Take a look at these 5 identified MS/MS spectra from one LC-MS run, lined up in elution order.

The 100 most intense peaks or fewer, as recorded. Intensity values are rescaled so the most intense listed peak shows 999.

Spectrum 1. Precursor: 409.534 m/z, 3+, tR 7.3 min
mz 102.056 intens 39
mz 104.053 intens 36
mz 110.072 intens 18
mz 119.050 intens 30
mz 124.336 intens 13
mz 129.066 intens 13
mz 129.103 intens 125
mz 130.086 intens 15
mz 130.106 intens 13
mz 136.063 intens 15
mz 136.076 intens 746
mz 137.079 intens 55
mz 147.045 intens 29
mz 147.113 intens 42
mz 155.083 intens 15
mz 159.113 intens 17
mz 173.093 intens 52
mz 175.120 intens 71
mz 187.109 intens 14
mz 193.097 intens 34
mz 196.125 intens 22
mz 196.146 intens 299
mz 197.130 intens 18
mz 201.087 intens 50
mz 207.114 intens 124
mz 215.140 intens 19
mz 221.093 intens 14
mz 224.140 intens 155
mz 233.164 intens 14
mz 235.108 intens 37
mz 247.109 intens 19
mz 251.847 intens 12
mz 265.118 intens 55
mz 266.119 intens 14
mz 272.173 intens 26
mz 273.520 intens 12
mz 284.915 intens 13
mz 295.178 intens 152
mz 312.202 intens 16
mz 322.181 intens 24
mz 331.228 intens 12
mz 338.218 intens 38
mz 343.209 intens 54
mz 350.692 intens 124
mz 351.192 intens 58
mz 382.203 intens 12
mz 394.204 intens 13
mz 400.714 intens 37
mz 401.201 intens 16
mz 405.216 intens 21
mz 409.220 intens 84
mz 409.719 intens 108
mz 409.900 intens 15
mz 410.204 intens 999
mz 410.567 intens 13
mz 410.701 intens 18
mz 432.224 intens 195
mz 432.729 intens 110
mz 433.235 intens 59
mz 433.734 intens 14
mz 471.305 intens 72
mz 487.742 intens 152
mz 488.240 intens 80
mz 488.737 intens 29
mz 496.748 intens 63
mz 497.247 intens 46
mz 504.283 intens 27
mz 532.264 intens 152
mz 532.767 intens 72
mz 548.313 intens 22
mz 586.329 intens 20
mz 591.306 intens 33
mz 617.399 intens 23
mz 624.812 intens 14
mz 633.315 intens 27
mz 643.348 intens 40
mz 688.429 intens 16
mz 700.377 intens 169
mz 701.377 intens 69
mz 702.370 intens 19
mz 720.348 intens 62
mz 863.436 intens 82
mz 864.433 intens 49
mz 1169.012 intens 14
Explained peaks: 175.120 = y1, 272.173 = y2, 343.209 = y3, 471.305 = y4, 586.329 = y5, 643.348 = y6, 322.181 = y6²⁺, 700.377 = y7, 350.692 = y7²⁺, 863.436 = y8, 432.224 = y8²⁺, 496.748 = y9²⁺, 532.264 = y10²⁺, 235.108 = b2, 487.742 = y9-H2O²⁺, 207.114 = a2, 173.093 = int(AE-CO), 193.097 = int(YG-CO), 201.087 = int(AE), 221.093 = int(YG), 102.056 = imm(E), 136.076 = imm(Y), 137.079 = imm(Y) iso1, 351.192 = y7²⁺ iso1, 432.729 = y8²⁺ iso1, 488.240 = y9-H2O²⁺ iso1, 488.737 = y9-H2O²⁺ iso2, 497.247 = y9²⁺ iso1, 532.767 = y10²⁺ iso1, 701.377 = y7 iso1, 864.433 = y8 iso1
First choice: YAEYGGDKAPR 99%

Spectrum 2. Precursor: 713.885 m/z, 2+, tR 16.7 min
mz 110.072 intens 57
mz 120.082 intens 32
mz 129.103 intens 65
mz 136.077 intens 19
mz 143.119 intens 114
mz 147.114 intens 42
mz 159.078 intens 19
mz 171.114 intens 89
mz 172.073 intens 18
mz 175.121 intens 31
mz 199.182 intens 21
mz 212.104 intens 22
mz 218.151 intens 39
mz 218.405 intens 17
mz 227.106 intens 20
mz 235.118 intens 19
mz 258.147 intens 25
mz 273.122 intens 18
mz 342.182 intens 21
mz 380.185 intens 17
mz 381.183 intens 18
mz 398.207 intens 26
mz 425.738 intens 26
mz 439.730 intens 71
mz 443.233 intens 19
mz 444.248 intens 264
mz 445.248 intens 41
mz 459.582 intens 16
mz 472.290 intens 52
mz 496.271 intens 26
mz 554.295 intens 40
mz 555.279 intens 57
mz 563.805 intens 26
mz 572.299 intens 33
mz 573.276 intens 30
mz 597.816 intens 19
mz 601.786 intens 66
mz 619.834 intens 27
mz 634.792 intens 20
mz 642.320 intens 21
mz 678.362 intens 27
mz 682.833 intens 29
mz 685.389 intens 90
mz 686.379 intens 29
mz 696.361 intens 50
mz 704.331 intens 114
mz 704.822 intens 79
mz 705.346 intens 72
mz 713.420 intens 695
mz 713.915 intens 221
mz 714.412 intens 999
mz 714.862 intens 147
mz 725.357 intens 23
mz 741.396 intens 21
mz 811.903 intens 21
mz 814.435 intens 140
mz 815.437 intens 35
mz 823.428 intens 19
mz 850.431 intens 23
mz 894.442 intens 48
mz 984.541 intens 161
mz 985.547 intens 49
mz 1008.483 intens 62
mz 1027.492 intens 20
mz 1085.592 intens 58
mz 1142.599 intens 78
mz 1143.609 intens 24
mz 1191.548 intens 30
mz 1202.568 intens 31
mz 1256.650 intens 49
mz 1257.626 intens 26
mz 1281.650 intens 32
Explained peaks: 147.114 = y1, 218.151 = y2, 444.248 = y4, 572.299 = y5, 685.389 = y6, 814.435 = y7, 984.541 = y9, 1085.592 = y10, 1142.599 = y11, 1256.650 = y12, 678.362 = y13²⁺, 171.114 = b2, 342.182 = b4, 443.233 = b5, 129.103 = y1-H2O, 554.295 = y5-H2O, 555.279 = y5-NH3, 619.834 = y12-H2O²⁺, 725.357 = b8-NH3, 143.119 = a2, 159.078 = int(GT), 172.073 = int(NG), 273.122 = int(NGT), 445.248 = y4 iso1, 815.437 = y7 iso1, 985.547 = y9 iso1, 1143.609 = y11 iso1
First choice: AVNGTGLEIQPEAK 99%

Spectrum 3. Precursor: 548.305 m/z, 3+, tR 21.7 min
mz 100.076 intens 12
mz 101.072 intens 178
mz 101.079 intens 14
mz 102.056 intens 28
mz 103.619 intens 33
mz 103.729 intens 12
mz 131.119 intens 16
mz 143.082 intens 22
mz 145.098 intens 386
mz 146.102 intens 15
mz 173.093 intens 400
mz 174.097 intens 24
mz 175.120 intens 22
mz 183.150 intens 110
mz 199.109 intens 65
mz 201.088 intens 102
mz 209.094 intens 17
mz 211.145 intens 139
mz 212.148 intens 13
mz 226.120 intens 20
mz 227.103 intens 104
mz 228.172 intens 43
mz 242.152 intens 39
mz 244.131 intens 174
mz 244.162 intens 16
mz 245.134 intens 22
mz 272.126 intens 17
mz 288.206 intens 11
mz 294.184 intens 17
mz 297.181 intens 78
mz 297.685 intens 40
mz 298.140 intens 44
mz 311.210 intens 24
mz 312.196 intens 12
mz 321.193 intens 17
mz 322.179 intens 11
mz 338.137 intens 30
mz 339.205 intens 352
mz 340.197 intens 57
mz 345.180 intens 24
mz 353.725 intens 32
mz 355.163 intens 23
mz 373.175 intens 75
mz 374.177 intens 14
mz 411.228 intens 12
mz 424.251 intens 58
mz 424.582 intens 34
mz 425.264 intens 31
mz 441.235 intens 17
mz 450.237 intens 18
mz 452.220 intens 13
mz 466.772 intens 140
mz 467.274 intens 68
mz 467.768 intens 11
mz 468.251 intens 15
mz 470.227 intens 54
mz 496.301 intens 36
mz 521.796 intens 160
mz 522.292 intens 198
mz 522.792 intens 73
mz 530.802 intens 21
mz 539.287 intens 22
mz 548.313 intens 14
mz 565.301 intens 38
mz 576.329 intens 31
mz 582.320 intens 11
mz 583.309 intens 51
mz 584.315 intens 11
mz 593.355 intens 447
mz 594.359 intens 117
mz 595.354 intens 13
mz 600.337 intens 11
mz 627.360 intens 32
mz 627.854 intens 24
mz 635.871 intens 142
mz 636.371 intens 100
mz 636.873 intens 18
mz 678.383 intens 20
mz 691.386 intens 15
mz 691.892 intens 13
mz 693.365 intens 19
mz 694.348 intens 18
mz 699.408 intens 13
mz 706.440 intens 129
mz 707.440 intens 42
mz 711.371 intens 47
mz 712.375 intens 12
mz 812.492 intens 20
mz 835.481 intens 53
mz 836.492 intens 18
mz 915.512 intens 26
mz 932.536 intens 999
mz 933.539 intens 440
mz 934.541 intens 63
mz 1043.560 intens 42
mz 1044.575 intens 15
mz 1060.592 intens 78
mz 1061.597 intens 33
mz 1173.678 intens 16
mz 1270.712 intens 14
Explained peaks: 175.120 = y1, 288.206 = y2, 425.264 = y3, 496.301 = y4, 593.355 = y5, 297.181 = y5²⁺, 706.440 = y6, 353.725 = y6²⁺, 835.481 = y7, 932.536 = y8, 466.772 = y8²⁺, 1060.592 = y9, 530.802 = y9²⁺, 1173.678 = y10, 635.871 = y11²⁺, 173.093 = b2, 244.131 = b3, 373.175 = b4, 470.227 = b5, 583.309 = b6, 711.371 = b7, 576.329 = y5-NH3, 915.512 = y8-NH3, 1043.560 = y9-NH3, 521.796 = y9-H2O²⁺, 522.292 = y9-NH3²⁺, 627.360 = y11-NH3²⁺, 691.386 = y12-H2O²⁺, 226.120 = b3-H2O, 355.163 = b4-H2O, 452.220 = b5-H2O, 565.301 = b6-H2O, 693.365 = b7-H2O, 694.348 = b7-NH3, 145.098 = a2, 345.180 = a4, 143.082 = int(AA), 183.150 = int(PL-CO), 199.109 = int(EP-CO), 201.088 = int(AE), 209.094 = int(EP-H2O), 211.145 = int(PL), 227.103 = int(EP), 242.152 = int(LQ), 272.126 = int(AAE), 298.140 = int(AEP), 339.205 = int(PLQ), 411.228 = int(AEPL), 468.251 = int(EPLQ), 678.383 = int(PLQPEL), 101.072 = imm(Q), 102.056 = imm(E), 146.102 = a2 iso1, 174.097 = b2 iso1, 212.148 = int(PL) iso1, 245.134 = b3 iso1, 297.685 = y5²⁺ iso1, 374.177 = b4 iso1, 467.274 = y8²⁺ iso1, 522.792 = y9-NH3²⁺ iso1, 584.315 = b6 iso1, 594.359 = y5 iso1, 636.371 = y11²⁺ iso1, 636.873 = y11²⁺ iso2, 691.892 = y12-H2O²⁺ iso1, 707.440 = y6 iso1, 712.375 = b7 iso1, 836.492 = y7 iso1, 933.539 = y8 iso1, 934.541 = y8 iso2, 1061.597 = y9 iso1
First choice: TAAEPLQPELPAHLR 99%

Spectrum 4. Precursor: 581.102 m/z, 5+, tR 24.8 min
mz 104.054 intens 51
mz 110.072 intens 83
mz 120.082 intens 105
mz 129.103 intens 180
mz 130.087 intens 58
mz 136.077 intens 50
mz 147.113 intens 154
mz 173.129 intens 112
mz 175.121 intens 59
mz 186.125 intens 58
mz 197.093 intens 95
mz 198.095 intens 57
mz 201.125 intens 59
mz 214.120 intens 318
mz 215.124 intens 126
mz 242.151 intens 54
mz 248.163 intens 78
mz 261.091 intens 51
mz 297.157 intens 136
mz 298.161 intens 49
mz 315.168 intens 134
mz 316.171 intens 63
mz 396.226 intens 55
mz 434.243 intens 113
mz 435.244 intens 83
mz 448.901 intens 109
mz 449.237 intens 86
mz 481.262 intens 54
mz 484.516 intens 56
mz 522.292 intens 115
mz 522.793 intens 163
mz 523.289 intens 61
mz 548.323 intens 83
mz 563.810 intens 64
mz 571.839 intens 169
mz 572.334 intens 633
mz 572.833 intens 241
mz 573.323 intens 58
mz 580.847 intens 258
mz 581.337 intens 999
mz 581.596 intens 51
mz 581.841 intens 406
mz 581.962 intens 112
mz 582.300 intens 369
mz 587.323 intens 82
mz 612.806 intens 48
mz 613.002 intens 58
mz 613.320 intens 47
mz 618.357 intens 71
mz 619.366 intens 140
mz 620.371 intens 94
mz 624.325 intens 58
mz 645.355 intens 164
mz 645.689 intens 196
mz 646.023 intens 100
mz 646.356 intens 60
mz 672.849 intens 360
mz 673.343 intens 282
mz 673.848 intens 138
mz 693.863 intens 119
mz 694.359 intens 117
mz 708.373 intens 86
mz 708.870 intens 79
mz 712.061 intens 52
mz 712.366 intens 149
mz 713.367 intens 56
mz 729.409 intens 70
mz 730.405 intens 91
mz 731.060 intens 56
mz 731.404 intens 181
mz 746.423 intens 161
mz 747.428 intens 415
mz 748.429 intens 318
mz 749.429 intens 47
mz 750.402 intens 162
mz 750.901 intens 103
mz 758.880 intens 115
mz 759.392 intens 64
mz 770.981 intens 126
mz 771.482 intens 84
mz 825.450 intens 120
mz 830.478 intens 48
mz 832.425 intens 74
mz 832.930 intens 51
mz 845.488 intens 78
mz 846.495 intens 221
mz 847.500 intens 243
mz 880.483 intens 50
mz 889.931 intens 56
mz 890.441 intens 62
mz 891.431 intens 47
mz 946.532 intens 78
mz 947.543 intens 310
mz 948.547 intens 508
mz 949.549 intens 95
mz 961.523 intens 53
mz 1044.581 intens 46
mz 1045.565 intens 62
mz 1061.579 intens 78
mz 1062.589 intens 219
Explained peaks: 147.113 = y1, 880.483 = y9, 624.325 = y12²⁺, 672.849 = y13²⁺, 448.901 = y13³⁺, 708.373 = y14²⁺, 758.880 = y15²⁺, 832.425 = y16²⁺, 889.931 = y17²⁺, 712.366 = b8, 825.450 = b9, 129.103 = y1-H2O, 130.087 = y1-NH3, 186.125 = y2-H2O, 110.072 = imm(H), 120.082 = imm(F), 136.077 = imm(Y), 449.237 = y13³⁺ iso1, 708.870 = y14²⁺ iso1, 713.367 = b8 iso1, 832.930 = y16²⁺ iso1
First choice: DGKPVGSALIGQDFTAPGYFHGRPSAAGK 90%
Likely interfering peptide: VNTVQALWTK, 2+, precursor 580.33. Ions: 214.120 = b2, 248.163 = y2, 315.168 = b3, 434.243 = y3, 746.423 = y6, 845.488 = y7

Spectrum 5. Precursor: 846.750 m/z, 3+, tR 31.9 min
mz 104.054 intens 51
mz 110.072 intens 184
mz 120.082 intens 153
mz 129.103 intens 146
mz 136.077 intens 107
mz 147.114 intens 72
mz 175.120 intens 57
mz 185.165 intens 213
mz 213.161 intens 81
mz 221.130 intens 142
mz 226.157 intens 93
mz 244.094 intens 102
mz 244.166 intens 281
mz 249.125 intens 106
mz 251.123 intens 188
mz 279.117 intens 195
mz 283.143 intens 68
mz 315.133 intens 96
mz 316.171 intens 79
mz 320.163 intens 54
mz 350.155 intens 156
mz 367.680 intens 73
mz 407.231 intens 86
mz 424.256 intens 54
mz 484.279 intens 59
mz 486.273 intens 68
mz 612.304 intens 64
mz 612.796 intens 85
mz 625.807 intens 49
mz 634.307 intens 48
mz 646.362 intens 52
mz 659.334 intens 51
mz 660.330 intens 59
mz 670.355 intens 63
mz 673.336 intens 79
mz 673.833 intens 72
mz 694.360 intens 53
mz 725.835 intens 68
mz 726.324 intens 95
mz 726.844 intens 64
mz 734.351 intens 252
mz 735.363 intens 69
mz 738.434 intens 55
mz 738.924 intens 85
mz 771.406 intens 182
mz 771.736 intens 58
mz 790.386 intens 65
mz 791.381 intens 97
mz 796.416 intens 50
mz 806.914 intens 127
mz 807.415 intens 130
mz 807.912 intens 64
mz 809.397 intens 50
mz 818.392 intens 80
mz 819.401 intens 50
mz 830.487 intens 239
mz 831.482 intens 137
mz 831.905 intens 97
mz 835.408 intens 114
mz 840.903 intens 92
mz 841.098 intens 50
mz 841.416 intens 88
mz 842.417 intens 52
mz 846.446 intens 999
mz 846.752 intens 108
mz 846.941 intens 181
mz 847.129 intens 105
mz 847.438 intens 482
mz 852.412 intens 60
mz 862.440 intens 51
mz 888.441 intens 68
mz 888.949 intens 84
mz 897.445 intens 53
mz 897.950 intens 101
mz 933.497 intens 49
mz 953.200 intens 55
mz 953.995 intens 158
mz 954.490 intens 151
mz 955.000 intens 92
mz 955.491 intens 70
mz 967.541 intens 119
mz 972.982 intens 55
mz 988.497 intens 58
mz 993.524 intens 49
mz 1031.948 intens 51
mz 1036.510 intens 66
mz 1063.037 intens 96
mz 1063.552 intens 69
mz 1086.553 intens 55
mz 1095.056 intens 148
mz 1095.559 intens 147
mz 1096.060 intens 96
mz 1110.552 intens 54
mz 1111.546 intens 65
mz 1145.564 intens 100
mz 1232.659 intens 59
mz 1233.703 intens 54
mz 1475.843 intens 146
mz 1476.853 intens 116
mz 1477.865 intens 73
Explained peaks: 147.114 = y1, 734.351 = y6, 367.680 = y6²⁺, 972.982 = y18²⁺, 1095.056 = y20²⁺, 279.117 = b2, 350.155 = b3, 835.408 = b8, 852.412 = b16²⁺, 129.103 = y1-H2O, 670.355 = y6-CH4SO, 771.406 = y7-CH4SO, 1063.037 = y20-CH4SO²⁺, 251.123 = a2, 846.752 = precursor³⁺, 486.273 = int(PFAVA), 104.054 = imm(M), 110.072 = imm(H), 120.082 = imm(F), 1095.559 = y20²⁺ iso1, 1096.060 = y20²⁺ iso2
First choice: MFAPFAVAPHDASFTITPQNTM(ox)K 90%

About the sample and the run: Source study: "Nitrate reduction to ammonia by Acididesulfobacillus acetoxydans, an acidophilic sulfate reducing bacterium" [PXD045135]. The sample originates from Acididesulfobacillus acetoxydans. Recorded for this sample: strain: DSM 29876; material: cells; medium: anoxic basal medium with glycerol and yeast extract; time: mid-exponential phase; treatment: nitrate as electron acceptor (20 mM nitrate). Digestion: trypsin. Acquisition: HCD on Orbitrap Exploris 480.